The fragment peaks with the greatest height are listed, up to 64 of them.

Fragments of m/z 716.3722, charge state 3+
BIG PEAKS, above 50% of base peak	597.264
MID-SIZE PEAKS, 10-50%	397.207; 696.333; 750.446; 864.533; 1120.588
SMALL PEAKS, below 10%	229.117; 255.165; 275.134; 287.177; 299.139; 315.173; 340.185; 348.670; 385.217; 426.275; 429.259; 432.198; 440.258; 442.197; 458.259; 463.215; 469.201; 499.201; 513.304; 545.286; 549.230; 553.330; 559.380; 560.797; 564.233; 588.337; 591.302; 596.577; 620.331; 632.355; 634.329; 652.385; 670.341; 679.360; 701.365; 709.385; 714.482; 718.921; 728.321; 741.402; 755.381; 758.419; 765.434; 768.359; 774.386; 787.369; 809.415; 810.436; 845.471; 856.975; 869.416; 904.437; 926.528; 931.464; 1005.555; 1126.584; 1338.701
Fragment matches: 229.12 int(LD); 299.14 y6++; 348.67 y7++; 440.26 b5-H2O; 442.20 int(PGSEA); 458.26 b5; 553.33 b6-H2O; 597.26 y6; 696.33 y7; 809.42 y8; 1005.56 b10; 1120.59 b11; 1338.70 b13
Likeliest peptide: LTGSVLSSFLDFALVPGSEAH
How sure: low
Not ruled out: LTGSVISSFLDFALVPGSEAH [low]
The sequence fits with Ile and with Leu.
Neutral mass: 2146.095 Da

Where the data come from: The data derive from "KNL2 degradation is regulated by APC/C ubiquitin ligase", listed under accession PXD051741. organism=Arabidopsis thaliana. The sample: extract: IgG bead affinity purification, in-gel tryptic digest. The digest was prepared with trypsin. Mass spectrometer used: maXis.